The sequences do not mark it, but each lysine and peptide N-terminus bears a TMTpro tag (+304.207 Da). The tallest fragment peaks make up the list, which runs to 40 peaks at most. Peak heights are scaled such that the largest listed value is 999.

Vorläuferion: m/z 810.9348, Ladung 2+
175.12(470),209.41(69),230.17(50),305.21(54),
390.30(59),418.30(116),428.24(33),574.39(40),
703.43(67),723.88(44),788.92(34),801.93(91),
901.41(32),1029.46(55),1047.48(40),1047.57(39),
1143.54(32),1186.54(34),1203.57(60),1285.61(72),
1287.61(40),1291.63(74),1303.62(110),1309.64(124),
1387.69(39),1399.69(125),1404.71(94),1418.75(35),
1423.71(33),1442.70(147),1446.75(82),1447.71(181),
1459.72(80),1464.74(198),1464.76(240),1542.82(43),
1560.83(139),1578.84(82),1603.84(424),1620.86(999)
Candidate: IGVENTEENRR, very high, 99%
Error: -0.1 ppm; Protein: Fructose-bisphosphate aldolase C (ALDOC, P09972); Protein's organism: Homo sapiens; Neutral mass: 1619.855 Da; Peptide ends: one end was not made by the enzyme
Peak annotations:
  175.12 y1
  305.21 intact tag
  390.30 a1
  418.30 b1
  428.24 y3-NH3
  574.39 b3
  703.43 b4
  723.88 b10^2
  801.93 precursor-H2O^2
  901.41 y7-NH3
  1047.48 y8
  1047.57 b7
  1186.54 y10-NH3
  1203.57 y10
  1418.75 a10
  1446.75 b10
  1620.86 precursor

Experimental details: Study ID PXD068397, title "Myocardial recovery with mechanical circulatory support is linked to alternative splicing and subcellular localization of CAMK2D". The sample was sourced from Homo sapiens. The proteins were cleaved with trypsin. Acquisition instrument: Q Exactive HF-X. Fragment m/z values are singly charged equivalents where a charge could be assigned, and as recorded otherwise.